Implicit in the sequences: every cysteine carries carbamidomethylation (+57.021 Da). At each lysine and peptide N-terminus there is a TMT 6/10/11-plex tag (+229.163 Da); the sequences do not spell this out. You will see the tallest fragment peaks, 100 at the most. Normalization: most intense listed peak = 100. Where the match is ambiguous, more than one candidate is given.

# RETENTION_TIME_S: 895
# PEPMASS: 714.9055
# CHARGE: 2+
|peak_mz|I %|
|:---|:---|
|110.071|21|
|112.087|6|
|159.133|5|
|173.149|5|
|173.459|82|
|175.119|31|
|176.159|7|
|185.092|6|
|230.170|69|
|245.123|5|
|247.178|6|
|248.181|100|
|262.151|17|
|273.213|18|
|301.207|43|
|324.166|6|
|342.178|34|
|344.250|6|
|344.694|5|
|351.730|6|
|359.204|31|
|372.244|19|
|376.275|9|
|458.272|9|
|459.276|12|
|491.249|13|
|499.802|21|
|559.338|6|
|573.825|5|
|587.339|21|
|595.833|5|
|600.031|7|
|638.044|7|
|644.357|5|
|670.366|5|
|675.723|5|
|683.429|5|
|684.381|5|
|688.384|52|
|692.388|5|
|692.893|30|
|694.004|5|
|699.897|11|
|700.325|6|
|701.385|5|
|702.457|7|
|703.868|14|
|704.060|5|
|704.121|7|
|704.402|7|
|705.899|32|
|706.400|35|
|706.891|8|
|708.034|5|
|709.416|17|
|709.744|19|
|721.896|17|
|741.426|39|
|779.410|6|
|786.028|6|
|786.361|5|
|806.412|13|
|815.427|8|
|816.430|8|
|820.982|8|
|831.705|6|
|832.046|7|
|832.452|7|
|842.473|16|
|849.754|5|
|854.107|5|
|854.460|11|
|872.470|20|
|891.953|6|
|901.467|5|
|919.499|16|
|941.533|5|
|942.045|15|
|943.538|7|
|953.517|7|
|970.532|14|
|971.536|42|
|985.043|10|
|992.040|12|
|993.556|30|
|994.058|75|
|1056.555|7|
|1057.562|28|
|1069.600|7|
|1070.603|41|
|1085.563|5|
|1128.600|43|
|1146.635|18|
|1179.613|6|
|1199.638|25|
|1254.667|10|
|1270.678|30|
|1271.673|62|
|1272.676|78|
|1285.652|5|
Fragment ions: 175.119 = y1 +R | 262.151 = y2 +S | 359.204 = y3 +P | 458.272 = y4 +V | 741.426 = y7 +PSV | 842.473 = y8 +T | 970.532 = y9 +Q | 1057.562 = y10 +S | 1128.600 = y11 +A | 301.207 = b1 +A | 372.244 = b2 +A | 459.276 = b3 +S | 587.339 = b4 +Q | 688.384 = b5 +T | 872.470 = b7 +PS | 971.536 = b8 +V | 1070.603 = b9 +V | 245.123 = y2-NH3 | 342.178 = y3-NH3 | 670.366 = b5-H2O | 854.460 = b7-H2O | 953.517 = b8-H2O | 273.213 = a1 | 344.250 = a2 | 559.338 = a4 | 943.538 = a8 | 705.899 = precursor-H2O(2+) | 112.087 = imm. R-NH3 | 230.170 = tag ion | 706.400 = precursor-H2O(2+) iso1
Sequences that fit: {"AASQTPSVVPSR": "99%"}
Elemental formula: C58[13C]4H106N17[15N]O20
Theoretical neutral mass: 1427.7935 Da
Mass error: +2.0 ppm
Backbone bonds with an ion: 10 of 11
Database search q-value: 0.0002
Observed mass: 1427.796 Da
Order not shown by the fragments: P6-S7

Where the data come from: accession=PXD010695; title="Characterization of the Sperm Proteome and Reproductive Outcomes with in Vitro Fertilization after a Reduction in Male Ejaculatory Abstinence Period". Species of origin: Homo sapiens. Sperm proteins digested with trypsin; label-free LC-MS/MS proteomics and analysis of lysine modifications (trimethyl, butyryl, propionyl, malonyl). Sample details: material: sperm from semen; clinical group: normal. enzyme=trypsin. Spectra from Orbitrap Fusion, fragmentation method HCD.